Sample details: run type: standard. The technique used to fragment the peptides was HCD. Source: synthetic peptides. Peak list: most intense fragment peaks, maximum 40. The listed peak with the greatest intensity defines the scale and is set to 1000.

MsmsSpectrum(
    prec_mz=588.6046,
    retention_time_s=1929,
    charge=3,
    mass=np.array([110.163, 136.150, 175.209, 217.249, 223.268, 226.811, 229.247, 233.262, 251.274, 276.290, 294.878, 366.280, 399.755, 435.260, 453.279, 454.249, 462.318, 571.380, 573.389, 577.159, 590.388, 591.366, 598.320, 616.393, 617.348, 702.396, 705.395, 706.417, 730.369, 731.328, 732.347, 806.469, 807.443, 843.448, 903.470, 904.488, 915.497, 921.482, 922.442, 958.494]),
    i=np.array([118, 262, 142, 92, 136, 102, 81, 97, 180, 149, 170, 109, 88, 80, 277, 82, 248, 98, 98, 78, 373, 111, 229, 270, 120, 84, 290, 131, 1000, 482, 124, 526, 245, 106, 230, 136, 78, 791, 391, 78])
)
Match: HIDSYNIDTDQWTR - 60%; alternatively other - 40%
Labelled peaks: nothing assigned